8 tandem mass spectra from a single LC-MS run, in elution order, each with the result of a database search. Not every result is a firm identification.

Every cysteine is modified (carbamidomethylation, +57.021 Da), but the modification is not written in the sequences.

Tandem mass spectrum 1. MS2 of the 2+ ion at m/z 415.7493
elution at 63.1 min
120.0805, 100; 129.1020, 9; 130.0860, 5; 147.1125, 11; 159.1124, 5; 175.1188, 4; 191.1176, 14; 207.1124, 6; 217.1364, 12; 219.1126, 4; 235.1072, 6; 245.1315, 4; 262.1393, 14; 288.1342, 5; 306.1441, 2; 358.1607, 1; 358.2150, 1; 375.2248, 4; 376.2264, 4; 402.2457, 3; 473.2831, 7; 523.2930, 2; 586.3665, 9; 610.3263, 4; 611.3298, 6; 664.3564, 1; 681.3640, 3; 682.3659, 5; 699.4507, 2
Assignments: 175.1188 (y1), 402.2457 (y3), 473.2831 (y4), 586.3665 (y5), 699.4507 (y6), 245.1315 (b2), 358.2150 (b3), 217.1364 (a2)
Shortlist:
- MLLAVQR, 80%

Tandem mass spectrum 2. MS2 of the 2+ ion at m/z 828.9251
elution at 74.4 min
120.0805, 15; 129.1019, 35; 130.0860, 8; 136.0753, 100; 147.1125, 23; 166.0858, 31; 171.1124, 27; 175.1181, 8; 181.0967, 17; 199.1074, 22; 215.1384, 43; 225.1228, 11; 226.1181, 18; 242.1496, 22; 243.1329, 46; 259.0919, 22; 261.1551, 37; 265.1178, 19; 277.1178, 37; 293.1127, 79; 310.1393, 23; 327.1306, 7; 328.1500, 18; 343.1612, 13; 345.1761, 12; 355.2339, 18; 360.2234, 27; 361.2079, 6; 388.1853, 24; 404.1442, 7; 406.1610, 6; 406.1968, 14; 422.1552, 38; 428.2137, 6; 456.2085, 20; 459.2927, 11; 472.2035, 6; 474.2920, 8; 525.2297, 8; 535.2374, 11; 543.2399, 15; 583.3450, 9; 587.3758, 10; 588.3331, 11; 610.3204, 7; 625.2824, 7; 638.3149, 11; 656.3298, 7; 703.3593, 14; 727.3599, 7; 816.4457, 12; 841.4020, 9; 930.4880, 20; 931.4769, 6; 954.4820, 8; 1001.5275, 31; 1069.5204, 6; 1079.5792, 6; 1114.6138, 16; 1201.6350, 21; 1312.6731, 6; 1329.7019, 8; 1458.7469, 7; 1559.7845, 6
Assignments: 147.1125 (y1), 261.1551 (y2), 360.2234 (y3), 459.2927 (y4), 588.3331 (y5), 703.3593 (y6), 816.4457 (y7), 930.4880 (y8), 1001.5275 (y9), 1114.6138 (y10), 1201.6350 (y11), 1329.7019 (y12), 1458.7469 (y13), 1559.7845 (y14), 199.1074 (b2), 328.1500 (b3), 456.2085 (b4), 543.2399 (b5), 656.3298 (b6), 727.3599 (b7), 841.4020 (b8), 954.4820 (b9), 1069.5204 (b10), 129.1019 (y1-H2O), 130.0860 (y1-NH3), 1312.6731 (y12-NH3), 181.0967 (b2-H2O), 310.1393 (b3-H2O), 525.2297 (b5-H2O), 638.3149 (b6-H2O), 171.1124 (a2), 428.2137 (a4), 343.1612 (int NID), 472.2035 (int NIDE)
Shortlist:
- PTEQSLANIDEVVNK, 99%
Elemental formula: C70H117N19O27
Calculated monoisotopic mass: 1655.8366 Da
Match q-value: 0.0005
Species: Homo sapiens

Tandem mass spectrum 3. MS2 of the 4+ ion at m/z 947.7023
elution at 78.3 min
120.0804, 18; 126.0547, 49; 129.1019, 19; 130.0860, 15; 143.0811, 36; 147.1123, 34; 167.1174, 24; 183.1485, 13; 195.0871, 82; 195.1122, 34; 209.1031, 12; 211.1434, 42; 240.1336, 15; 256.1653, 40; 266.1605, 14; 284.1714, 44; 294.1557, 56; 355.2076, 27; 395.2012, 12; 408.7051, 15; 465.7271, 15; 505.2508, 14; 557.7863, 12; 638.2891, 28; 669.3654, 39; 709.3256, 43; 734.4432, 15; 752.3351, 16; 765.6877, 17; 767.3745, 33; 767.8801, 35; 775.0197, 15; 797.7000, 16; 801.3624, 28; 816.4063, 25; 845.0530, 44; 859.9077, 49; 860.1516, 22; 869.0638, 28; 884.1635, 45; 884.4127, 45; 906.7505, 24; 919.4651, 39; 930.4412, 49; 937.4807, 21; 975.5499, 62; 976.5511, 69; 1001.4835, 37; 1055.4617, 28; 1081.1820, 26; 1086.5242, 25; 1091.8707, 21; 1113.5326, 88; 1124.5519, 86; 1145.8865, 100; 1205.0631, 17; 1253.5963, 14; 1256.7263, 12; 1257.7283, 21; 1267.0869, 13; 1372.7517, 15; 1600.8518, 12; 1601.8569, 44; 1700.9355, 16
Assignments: 147.1123 (y1), 284.1714 (y2), 355.2076 (y3), 669.3654 (y7), 816.4063 (y8), 408.7051 (y8++), 930.4412 (y9), 465.7271 (y9++), 1001.4835 (y10), 557.7863 (y11++), 143.0811 (b2), 256.1653 (b3), 129.1019 (y1-H2O), 130.0860 (y1-NH3), 266.1605 (y2-H2O), 937.4807 (y10-CH4SO), 120.0804 (imm F)
Shortlist:
- AAIPPPVYEEQDRPRS[+79.9663]PTGPSNSFLANM[+15.9949]GGTVAHK, 60%
- AAIPPPVYEEQDRPRSPTGPS[+79.9663]NSFLANM[+15.9949]GGTVAHK, 10%
- AAIPPPVYEEQDRPRSPTGPSNS[+79.9663]FLANM[+15.9949]GGTVAHK, 10%
- AAIPPPVYEEQDRPRSPT[+79.9663]GPSNSFLANM[+15.9949]GGTVAHK, 5%
These differ only in where the modification sits.
Species: Homo sapiens

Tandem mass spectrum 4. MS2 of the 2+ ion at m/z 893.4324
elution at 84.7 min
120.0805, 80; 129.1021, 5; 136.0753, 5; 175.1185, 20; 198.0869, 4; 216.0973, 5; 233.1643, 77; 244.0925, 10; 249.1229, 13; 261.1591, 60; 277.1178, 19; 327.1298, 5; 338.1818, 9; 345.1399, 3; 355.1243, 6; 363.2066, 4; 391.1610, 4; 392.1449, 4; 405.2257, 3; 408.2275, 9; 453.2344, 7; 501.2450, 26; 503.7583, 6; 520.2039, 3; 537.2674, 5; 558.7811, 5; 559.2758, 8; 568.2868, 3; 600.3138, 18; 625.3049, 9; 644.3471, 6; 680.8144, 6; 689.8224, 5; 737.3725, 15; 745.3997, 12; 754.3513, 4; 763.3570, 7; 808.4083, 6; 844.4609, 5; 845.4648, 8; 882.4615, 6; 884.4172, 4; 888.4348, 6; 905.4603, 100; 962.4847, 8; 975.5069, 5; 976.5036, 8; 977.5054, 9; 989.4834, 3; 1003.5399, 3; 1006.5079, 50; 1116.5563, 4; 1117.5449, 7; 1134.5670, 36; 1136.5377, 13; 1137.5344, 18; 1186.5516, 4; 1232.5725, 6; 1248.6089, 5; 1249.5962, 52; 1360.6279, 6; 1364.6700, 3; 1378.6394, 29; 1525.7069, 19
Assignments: 175.1185 (y1), 338.1818 (y2), 501.2450 (y3), 600.3138 (y4), 737.3725 (y5), 808.4083 (y6), 905.4603 (y7), 453.2344 (y7++), 1006.5079 (y8), 503.7583 (y8++), 1134.5670 (y9), 1249.5962 (y10), 625.3049 (y10++), 1378.6394 (y11), 689.8224 (y11++), 1525.7069 (y12), 763.3570 (y12++), 261.1591 (b2), 408.2275 (b3), 537.2674 (b4), 1186.5516 (b10), 888.4348 (y7-NH3), 989.4834 (y8-NH3), 1116.5563 (y9-H2O), 1117.5449 (y9-NH3), 558.7811 (y9-H2O++), 559.2758 (y9-NH3++), 1232.5725 (y10-NH3), 1360.6279 (y11-H2O), 680.8144 (y11-H2O++), 754.3513 (y12-H2O++), 233.1643 (a2), 216.0973 (int N[+0.9840]Q-CO), 244.0925 (int N[+0.9840]Q), 249.1229 (int FE-CO), 277.1178 (int FE), 327.1298 (int N[+0.9840]QT-H2O), 345.1399 (int N[+0.9840]QT), 392.1449 (int FEN[+0.9840]), 405.2257 (int PAHV), 520.2039 (int FEN[+0.9840]Q), 568.2868 (int PAHVY), 120.0805 (imm F), 136.0753 (imm Y)
Shortlist:
- FLFEN[+0.9840]QTPAHVYYR, 99%
Elemental formula: C85H116N20O23
Calculated monoisotopic mass: 1784.8522 Da
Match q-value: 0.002

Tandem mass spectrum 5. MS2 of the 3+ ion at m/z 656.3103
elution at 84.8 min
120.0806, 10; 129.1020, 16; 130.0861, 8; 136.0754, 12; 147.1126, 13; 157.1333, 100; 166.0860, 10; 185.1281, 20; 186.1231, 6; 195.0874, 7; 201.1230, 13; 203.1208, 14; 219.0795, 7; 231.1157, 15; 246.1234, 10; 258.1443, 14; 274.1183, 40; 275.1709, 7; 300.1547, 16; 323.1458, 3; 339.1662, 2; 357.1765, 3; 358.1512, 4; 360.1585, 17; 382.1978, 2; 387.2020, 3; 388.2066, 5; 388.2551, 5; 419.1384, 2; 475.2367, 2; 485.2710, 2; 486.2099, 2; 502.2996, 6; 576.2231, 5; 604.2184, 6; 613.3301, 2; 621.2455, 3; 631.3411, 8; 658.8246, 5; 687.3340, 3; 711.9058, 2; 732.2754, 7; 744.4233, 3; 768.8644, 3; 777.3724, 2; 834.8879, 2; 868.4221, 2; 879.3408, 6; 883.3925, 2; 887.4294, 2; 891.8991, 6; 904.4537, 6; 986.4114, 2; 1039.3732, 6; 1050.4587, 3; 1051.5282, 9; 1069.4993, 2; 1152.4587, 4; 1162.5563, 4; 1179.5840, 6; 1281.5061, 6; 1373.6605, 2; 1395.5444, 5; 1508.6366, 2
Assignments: 147.1126 (y1), 275.1709 (y2), 388.2551 (y3), 502.2996 (y4), 631.3411 (y5), 744.4233 (y6), 904.4537 (y7), 1051.5282 (y8), 1179.5840 (y9), 658.8246 (y10++), 1373.6605 (y11), 687.3340 (y11++), 768.8644 (y12++), 891.8991 (y14++), 185.1281 (b2), 300.1547 (b3), 129.1020 (y1-H2O), 130.0861 (y1-NH3), 258.1443 (y2-NH3), 485.2710 (y4-NH3), 613.3301 (y5-H2O), 887.4294 (y7-NH3), 1162.5563 (y9-NH3), 883.3925 (y14-NH3++), 157.1333 (a2), 195.0874 (int GH), 323.1458 (int GHQ), 339.1662 (int IEN-H2O), 357.1765 (int IEN), 358.1512 (int YGH), 360.1585 (int IDM), 486.2099 (int YGHQ), 120.0806 (imm F), 136.0754 (imm Y)
Shortlist:
- AIDMYGHQFCIENLQK, 99%
Elemental formula: C86H131N23O26S2
Calculated monoisotopic mass: 1965.9077 Da
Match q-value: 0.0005

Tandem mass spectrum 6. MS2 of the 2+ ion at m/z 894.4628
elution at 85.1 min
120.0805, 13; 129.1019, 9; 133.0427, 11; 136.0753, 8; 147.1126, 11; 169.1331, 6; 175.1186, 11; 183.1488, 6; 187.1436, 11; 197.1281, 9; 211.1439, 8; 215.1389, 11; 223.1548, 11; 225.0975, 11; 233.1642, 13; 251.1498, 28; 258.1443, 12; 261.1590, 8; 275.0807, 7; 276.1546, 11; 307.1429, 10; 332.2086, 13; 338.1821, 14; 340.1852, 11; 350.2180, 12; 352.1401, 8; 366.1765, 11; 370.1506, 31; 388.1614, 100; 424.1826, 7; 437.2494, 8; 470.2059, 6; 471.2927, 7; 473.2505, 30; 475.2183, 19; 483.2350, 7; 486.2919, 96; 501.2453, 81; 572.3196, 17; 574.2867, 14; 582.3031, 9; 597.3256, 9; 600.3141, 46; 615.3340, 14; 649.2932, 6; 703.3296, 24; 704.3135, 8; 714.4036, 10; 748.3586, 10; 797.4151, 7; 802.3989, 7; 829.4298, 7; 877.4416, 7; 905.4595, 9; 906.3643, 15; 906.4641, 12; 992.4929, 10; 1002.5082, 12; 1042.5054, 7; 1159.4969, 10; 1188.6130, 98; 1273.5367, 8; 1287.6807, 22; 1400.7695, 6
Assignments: 147.1126 (y1), 276.1546 (y2), 486.2919 (y4), 615.3340 (y5), 714.4036 (y6), 829.4298 (y7), 992.4929 (y8), 1188.6130 (y10), 1287.6807 (y11), 1400.7695 (y12), 388.1614 (b3), 501.2453 (b4), 600.3141 (b5), 129.1019 (y1-H2O), 258.1443 (y2-H2O), 597.3256 (y5-H2O), 370.1506 (b3-H2O), 483.2350 (b4-H2O), 582.3031 (b5-H2O), 473.2505 (a4), 572.3196 (a5), 169.1331 (int VP-CO), 183.1488 (int PL-CO), 197.1281 (int VP), 211.1439 (int PL), 223.1548 (int HL-CO), 225.0975 (int SH), 251.1498 (int HL), 338.1821 (int SHL), 340.1852 (int EPL), 350.2180 (int HLV), 437.2494 (int SHLV), 475.2183 (int PVYD), 574.2867 (int PVYDV), 703.3296 (int PVYDVE), 136.0753 (imm Y)
Shortlist:
- YSHLVPVYDVEPLEK, 99%
Elemental formula: C84H126N18O25
Calculated monoisotopic mass: 1786.9142 Da
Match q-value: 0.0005

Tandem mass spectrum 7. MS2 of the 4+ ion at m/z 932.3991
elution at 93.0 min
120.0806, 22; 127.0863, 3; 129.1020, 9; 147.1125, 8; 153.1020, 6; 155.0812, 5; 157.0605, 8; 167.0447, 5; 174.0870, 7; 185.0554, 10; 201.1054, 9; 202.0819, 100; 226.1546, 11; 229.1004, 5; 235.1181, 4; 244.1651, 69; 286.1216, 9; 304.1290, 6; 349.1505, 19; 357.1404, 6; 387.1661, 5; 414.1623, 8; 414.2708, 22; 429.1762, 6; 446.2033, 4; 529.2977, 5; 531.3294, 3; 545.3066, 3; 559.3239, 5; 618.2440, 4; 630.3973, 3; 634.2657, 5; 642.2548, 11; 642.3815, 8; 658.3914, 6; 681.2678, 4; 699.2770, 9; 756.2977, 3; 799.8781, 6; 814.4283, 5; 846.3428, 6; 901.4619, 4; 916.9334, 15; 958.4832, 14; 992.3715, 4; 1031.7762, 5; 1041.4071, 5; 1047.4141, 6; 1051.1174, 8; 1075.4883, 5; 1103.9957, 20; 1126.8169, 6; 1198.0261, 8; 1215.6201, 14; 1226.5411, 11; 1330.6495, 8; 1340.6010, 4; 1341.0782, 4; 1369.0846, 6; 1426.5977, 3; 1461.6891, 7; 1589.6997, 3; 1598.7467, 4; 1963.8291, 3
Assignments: 147.1125 (y1), 244.1651 (y2), 414.2708 (y4), 529.2977 (y5), 642.3815 (y6), 814.4283 (y8), 901.4619 (y9), 958.4832 (y10), 1215.6201 (y13), 1330.6495 (y14), 1461.6891 (y15), 1598.7467 (y16), 799.8781 (y16++), 916.9334 (y18++), 1075.4883 (y21++), 1103.9957 (y22++), 1198.0261 (y24++), 1226.5411 (y25++), 1369.0846 (y28++), 1426.5977 (y29++), 1031.7762 (y32+++), 1126.8169 (y35+++), 202.0819 (b2), 349.1505 (b3), 446.2033 (b4), 634.2657 (b6), 1047.4141 (b11), 129.1020 (y1-H2O), 226.1546 (y2-H2O), 185.0554 (b2-NH3), 429.1762 (b4-NH3), 174.0870 (a2), 127.0863 (int GP-CO), 155.0812 (int GP), 201.1054 (int PM-CO), 229.1004 (int PM), 235.1181 (int PH), 286.1216 (int PMG), 357.1404 (int PGSD), 414.1623 (int PGSDG), 618.2440 (int PHHMN[+0.9840]), 120.0806 (imm F)
Shortlist:
- SNFPMGPGSDGPMGGMGGMEPHHMN[+0.9840]GSLGSGDIDGLPK, 99%
Elemental formula: C154H236N44O54S5
Calculated monoisotopic mass: 3725.5677 Da
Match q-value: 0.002

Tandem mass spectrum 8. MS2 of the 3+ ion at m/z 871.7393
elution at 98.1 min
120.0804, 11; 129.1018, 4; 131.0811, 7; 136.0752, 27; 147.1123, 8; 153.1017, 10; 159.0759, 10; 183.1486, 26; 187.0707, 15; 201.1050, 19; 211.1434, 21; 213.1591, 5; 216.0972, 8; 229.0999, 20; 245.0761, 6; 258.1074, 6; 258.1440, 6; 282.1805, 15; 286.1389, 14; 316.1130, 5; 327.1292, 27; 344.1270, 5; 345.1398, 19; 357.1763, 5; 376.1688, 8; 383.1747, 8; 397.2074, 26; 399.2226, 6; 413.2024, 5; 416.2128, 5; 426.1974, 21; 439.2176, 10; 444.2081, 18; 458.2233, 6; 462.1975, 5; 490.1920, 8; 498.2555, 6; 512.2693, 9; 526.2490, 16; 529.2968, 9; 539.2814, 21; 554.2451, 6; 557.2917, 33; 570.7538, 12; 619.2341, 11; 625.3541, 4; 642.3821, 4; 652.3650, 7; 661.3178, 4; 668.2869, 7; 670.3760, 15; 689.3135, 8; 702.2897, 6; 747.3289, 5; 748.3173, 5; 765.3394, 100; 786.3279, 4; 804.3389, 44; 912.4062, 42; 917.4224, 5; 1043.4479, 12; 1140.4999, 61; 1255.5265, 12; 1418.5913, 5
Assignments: 147.1123 (y1), 439.2176 (y3), 554.2451 (y4), 668.2869 (y5), 765.3394 (y6), 383.1747 (y6++), 912.4062 (y7), 1043.4479 (y8), 1140.4999 (y9), 570.7538 (y9++), 1255.5265 (y10), 1418.5913 (y11), 159.0759 (b2), 216.0972 (b3), 345.1398 (b4), 444.2081 (b5), 557.2917 (b6), 670.3760 (b7), 129.1018 (y1-H2O), 258.1440 (y2-H2O), 747.3289 (y6-H2O), 748.3173 (y6-NH3), 327.1292 (b4-H2O), 426.1974 (b5-H2O), 539.2814 (b6-H2O), 652.3650 (b7-H2O), 131.0811 (a2), 416.2128 (a5), 529.2968 (a6), 642.3821 (a7), 183.1486 (int IP-CO), 187.0707 (int GE), 201.1050 (int PM-CO), 211.1434 (int IP), 213.1591 (int VL), 229.0999 (int PM), 245.0761 (int DE), 258.1074 (int AGE), 282.1805 (int PLA), 286.1389 (int GEV), 316.1130 (int ADE), 344.1270 (int DPM), 357.1763 (int AGEV), 376.1688 (int PMF), 397.2074 (int PLAD), 399.2226 (int GEVL), 490.1920 (int PNDY), 526.2490 (int PLADE), 619.2341 (int PNDYE), 689.3135 (int PLADEY), 702.2897 (int PMFPND), 120.0804 (imm F), 136.0752 (imm Y)
Shortlist:
- SAGEVLIPLADEYDPMFPNDYEK, 99%
Elemental formula: C118H173N25O40S
Calculated monoisotopic mass: 2612.1992 Da
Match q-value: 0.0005

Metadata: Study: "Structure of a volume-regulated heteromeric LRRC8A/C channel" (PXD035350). Species listed for the study: Homo sapiens and Mus musculus. Digestion was done with trypsin. Tandem mass spectra were obtained on Orbitrap Exploris 480.